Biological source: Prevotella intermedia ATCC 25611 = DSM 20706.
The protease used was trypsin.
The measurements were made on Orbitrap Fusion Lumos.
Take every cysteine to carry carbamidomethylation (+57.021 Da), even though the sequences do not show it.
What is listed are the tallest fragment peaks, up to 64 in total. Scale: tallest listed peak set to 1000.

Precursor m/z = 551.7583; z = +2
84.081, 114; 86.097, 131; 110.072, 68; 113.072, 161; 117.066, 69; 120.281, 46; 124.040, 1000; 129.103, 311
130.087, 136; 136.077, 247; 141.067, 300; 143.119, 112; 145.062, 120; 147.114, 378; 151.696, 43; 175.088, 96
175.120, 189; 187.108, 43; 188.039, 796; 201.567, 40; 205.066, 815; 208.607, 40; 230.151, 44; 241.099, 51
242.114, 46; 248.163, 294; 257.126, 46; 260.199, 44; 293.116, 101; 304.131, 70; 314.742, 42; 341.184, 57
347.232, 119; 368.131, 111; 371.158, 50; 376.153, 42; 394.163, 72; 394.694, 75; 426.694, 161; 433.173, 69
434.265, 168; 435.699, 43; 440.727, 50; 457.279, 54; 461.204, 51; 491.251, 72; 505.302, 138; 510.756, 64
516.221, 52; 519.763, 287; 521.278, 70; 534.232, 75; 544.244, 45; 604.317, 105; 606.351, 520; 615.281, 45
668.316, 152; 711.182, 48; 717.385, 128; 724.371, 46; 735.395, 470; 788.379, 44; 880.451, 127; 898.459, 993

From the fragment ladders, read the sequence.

Precursor m/z 551.7583 at 2+ works out to 1101.502 Da neutral mass.

Stepping through the y ions from the C-terminus, beginning from water plus a proton (19.018):
y1 147.114: +128.096 = K
y2 248.163: +101.049 = T
y3 347.232: +99.069 = V
y4 434.265: +87.033 = S
y5 505.302: +71.037 = A
y6 606.351: +101.049 = T
y7 735.395: +129.044 = E
y8 898.459: +163.064 = Y
What is left from the last y ion to MH+: 204.05 = a gap that may be G + M(+15.99) (this step gives no order)

b fragments, read from the N-terminus, starting with one proton (1.007):
b2 205.066: +204.059 = a gap that may be G + M(+15.99) (this step gives no order)
b3 368.131: +163.065 = Y

Together the steps give {204.059}YETASVTK, with each open stretch written as its mass.

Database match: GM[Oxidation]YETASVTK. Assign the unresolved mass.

GM[Oxidation] accounts for the 204.059 gap (calc. 204.057).
Whole peptide: calculated 1101.501 Da, measured 1101.502.

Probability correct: 99%
Assignments:
mz,ion
84.081,imm(K-NH3)
129.103,y1-H2O
130.087,y1-NH3
136.077,imm(Y)
141.067,b2-CH4SO
147.114,y1
187.108,internal-SV
205.066,b2
230.151,y2-H2O
248.163,y2
293.116,internal-YE
304.131,b3-CH4SO
347.232,y3
368.131,b3
376.153,internal-YET-H2O
394.163,internal-YET
433.173,b4-CH4SO
434.265,y4
440.727,y8-H2O²⁺
505.302,y5
519.763,precursor-CH4SO²⁺
606.351,y6
717.385,y7-H2O
735.395,y7
880.451,y8-H2O
898.459,y8